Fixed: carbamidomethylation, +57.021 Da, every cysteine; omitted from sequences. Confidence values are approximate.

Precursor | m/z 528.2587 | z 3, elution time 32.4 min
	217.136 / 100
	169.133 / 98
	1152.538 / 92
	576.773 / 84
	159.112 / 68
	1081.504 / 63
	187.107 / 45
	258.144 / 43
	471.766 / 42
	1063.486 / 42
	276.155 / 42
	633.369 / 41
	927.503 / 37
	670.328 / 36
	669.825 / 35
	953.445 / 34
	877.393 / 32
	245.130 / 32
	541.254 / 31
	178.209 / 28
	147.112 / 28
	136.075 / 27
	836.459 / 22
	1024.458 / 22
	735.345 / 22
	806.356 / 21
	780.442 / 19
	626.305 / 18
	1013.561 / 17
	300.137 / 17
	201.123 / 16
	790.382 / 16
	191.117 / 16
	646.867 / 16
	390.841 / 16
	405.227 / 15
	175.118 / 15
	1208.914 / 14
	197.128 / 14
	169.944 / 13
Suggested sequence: IMSVAGAYWRGDEK
Reliability: near certain
Formula: C70H107N19O21S; Share of listed intensity explained: 62%; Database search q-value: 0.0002; Measured neutral mass: 1581.754 Da
Identified fragments: Imm-Y = 136.075; y1 = 147.112; int. SV-CO = 159.112; int. SV = 187.107; a2 = 217.136; b2 = 245.130; y2-H2O = 258.144; y2 = 276.155; y9²⁺ = 541.254; y10²⁺ = 576.773; y11²⁺ = 626.305; y12²⁺ = 669.825; y12²⁺ iso1 = 670.328; y13²⁺ = 735.345; y6 = 790.382; y7 = 953.445; y9-H2O = 1063.486; y9 = 1081.504; y10 = 1152.538

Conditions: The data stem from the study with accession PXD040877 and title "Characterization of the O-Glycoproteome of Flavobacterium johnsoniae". Taxon: Flavobacterium johnsoniae UW101. Recorded for this sample: strain: UW101; extract: SDS-PAGE gel bands, trypsin digest. Enzyme used for proteolysis: trypsin. The data come from Orbitrap Fusion Lumos.